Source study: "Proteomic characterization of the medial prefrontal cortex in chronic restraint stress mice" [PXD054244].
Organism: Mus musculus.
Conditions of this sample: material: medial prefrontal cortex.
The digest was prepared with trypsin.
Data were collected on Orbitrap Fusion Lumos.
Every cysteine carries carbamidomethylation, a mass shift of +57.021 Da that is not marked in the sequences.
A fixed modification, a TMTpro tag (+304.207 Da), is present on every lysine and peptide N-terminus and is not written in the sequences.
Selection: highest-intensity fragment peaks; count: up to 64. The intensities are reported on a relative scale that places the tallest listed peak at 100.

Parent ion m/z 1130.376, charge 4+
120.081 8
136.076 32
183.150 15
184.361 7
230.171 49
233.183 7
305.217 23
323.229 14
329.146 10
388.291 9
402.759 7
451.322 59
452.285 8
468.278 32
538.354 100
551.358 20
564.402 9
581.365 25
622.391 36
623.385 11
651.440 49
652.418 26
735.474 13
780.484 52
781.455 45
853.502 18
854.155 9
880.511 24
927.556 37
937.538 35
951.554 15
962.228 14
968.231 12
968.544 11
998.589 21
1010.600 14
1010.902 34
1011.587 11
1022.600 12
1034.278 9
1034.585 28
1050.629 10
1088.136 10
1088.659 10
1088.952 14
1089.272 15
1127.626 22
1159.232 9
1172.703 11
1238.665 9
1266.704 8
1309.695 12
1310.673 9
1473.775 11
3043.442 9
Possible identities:
- YLAEVAAGDDKKGIVDQSQQAYQEAFEISK: 0.99
Modifications: only the fixed ones; Formula: C177[13C]28H325N41[15N]8O63; Calculated mass: 4517.4436 Da; Bond coverage: 15 of 29; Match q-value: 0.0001; Source protein: 14-3-3 protein zeta/delta (Ywhaz, P63101); Protein positions: 128-157; Precursor neutral mass: 4517.475 Da; Order not fixed by the main ion series: A3-E4, G8-I14, V15-D16, Q17-Q23
Assigned peaks: Imm-F = 120.081, Imm-Y = 136.076, intact tag = 305.217, int. QEA = 329.146, y1 = 451.322, b1 = 468.278, y2 = 538.354, b2 = 581.365, y3 = 651.440, y4 = 780.484, b4 = 781.455, b16 3+ = 853.502, b5 = 880.511, y5 = 927.556, b6 = 951.554, y6 = 998.589, b7 = 1022.600, y7 = 1127.626, b14 2+ = 1172.703, y8-NH3 = 1238.665